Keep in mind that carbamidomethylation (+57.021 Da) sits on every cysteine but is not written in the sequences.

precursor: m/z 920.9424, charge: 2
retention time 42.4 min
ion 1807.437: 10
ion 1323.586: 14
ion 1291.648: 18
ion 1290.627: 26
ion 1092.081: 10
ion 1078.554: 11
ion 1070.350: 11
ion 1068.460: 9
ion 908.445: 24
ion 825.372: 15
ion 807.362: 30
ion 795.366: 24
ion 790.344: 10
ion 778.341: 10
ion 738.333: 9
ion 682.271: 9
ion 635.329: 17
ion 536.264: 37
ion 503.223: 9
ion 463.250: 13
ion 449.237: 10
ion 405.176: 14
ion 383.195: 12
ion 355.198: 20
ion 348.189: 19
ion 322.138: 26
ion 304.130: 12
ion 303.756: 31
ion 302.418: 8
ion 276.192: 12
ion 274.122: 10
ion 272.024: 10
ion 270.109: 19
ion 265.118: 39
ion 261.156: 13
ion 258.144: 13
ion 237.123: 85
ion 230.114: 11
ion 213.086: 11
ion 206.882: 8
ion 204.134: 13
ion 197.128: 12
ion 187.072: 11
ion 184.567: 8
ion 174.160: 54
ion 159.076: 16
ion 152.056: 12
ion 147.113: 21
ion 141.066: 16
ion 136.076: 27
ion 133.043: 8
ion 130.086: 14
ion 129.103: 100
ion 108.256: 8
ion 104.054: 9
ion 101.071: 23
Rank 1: TYGTQPDGILCVSTSGGK
Posterior probability: 99%
Precursor mass error: +1.6 ppm
Backbone bonds with an ion: 13 of 17
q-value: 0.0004
Protein: RE01906p (Jon25Bi, Q8SZG4)
Organism: Drosophila melanogaster
Order not fixed by the main ion series: T1-Y2, T4-Q5, P6-D7, G8-I9
Peaks accounted for: 147.11 y1+ | 204.13 y2+ | 261.16 y3+ | 348.19 y4+ | 449.24 y5+ | 536.26 y6+ | 635.33 y7+ | 795.37 y8+ | 908.45 y9+ | 1078.55 y11+ | 1290.63 y13+ | 265.12 b2+ | 322.14 b3+ | 129.10 y1-H2O+ | 130.09 y1-NH3+ | 778.34 y8-NH3+ | 304.13 b3-H2O+ | 405.18 b4-H2O+ | 237.12 a2+ | 141.07 int(GT-H2O) | 159.08 int(GT) | 213.09 int(PD) | 230.11 int(TQ) | 270.11 int(PDG) | 274.12 int(LC) | 383.20 int(PDGI) | 101.07 immonium Q | 133.04 immonium C(cam) | 136.08 immonium Y

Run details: In terms of species, the sample is from Drosophila melanogaster. Digestion protease: trypsin. Spectra from Q Exactive, fragmentation method HCD.